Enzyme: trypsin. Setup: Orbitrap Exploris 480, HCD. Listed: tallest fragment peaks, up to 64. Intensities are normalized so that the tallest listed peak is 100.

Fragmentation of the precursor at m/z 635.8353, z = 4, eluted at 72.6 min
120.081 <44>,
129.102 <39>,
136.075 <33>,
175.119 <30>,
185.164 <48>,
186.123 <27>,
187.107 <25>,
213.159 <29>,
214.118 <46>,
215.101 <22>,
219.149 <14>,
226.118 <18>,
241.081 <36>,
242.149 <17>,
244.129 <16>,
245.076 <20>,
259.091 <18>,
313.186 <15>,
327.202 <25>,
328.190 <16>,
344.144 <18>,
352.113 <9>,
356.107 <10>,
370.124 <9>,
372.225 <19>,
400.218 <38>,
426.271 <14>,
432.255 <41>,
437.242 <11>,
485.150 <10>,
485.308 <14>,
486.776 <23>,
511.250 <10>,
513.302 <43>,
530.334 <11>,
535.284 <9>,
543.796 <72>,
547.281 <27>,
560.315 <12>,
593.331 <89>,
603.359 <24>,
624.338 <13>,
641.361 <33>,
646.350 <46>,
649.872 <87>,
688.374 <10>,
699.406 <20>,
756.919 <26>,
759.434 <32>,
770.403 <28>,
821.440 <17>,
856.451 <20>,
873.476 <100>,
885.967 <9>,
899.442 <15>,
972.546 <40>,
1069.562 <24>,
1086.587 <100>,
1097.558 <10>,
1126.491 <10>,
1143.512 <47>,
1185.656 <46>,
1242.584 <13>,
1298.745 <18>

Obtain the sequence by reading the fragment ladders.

Taking the precursor at m/z 635.8353 with its charge of 4+, we get a neutral mass of 2539.312 Da.

In the y series, reading runs from the C-terminus and begins at water plus a proton (19.018):
y1 175.119: +156.101 = R
y3 432.255: +257.136 = a gap consistent with A + W, or E + K, or R + T
y4 547.281: +115.026 = D
y5 646.350: +99.069 = V
y6 759.434: +113.084 = L/I
y7 873.476: +114.042 = N
y8 972.546: +99.070 = V
y9 1086.587: +114.041 = N
y10 1185.656: +99.069 = V
y11 1298.745: +113.089 = L/I
The last y ion falls 1241.57 short of MH+, which corresponds to a stretch that the mass alone does not identify

b series, N-terminal residue first, counted from a proton (1.007):
b2 244.129: +243.122 = a gap consistent with D + K, or R + S
b ion 400.218: +156.089 = a gap consistent with R, or G + V
b ion 513.302: +113.084 = L/I
b ion 641.361: +128.059 = Q
b ion 770.403: +129.042 = E
b ion 899.442: +129.039 = E
b ion 1143.512: +244.070 = a gap consistent with D + E, or M(+15.99) + P
b ion 1242.584: +99.072 = V

The steps fix [243.122 Da][156.089 Da]LQEE[244.070 Da]VLVNVNLVD[257.136 Da]R, where a mass stands for residues that they leave open. Each L may be isoleucine.

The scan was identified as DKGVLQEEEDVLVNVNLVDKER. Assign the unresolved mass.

Gap 243.122 -> DK (243.122)
Gap 156.089 -> GV (156.090)
Gap 244.070 -> ED (244.070)
Gap 257.136 -> KE (257.138)
Its calculated mass is 2539.313 Da, and the precursor gives 2539.312.

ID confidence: good
Labelled peaks: y1 175.119; y3 432.255; y4 547.281; y5 646.350; y6 759.434; y7 873.476; y7²⁺ 437.242; y8 972.546; y8²⁺ 486.776; y9 1086.587; y9²⁺ 543.796; y10 1185.656; y10²⁺ 593.331; y11 1298.745; y11²⁺ 649.872; y12²⁺ 699.406; y13²⁺ 756.919; y14²⁺ 821.440; y15²⁺ 885.967; b2 244.129; b4 400.218; b5 513.302; b6 641.361; b7 770.403; b8 899.442; b10 1143.512; b11 1242.584; y7-NH3 856.451; y9-NH3 1069.562; y9-NH3²⁺ 535.284; b2-H2O 226.118; b6-NH3 624.338; b10-NH3 1126.491; a4 372.225; a5 485.308; internal VL-CO 185.164; internal KG 186.123; internal DV-CO 187.107; internal VL 213.159; internal VN 214.118; internal DV 215.101; internal EE-H2O 241.081; internal LQ 242.149; internal ED 245.076; internal EE 259.091; internal VNV 313.186; internal LVN 327.202; internal EDV 344.144; internal VLVN 426.271